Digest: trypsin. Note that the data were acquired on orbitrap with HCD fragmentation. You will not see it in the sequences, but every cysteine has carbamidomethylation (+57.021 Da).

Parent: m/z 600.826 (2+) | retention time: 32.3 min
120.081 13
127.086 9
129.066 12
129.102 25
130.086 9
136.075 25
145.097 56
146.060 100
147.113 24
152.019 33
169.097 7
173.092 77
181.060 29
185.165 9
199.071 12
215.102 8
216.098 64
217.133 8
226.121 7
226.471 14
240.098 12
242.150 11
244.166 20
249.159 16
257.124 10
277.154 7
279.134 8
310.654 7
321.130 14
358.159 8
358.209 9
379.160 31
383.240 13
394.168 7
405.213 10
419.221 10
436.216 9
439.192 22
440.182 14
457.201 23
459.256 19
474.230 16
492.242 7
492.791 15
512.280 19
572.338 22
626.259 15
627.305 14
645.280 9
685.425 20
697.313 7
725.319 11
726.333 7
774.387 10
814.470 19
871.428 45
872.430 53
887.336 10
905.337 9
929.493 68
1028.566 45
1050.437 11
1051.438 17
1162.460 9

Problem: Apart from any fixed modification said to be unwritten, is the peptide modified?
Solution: No modification to report.

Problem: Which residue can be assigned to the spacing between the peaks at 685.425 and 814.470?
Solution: The gap amounts to 129.045; the matching residue is glutamate (E) at residue mass 129.043.

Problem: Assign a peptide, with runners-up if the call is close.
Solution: TAVDELLTNPK
Confidence: 99%

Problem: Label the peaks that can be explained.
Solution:
- 173.092: b2
- 929.493: y8
- 145.097: a2
- 1028.566: y9
- 129.102: y1-H2O
- 147.113: y1
- 572.338: y5
- 244.166: y2
- 685.425: y6
- 814.470: y7
- 459.256: y4
- 358.209: y3
- 130.086: y1-NH3
- 358.159: int(DEL)

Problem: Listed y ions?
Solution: y1, y2, y3, y4, y5, y6, y7, y8 and y9.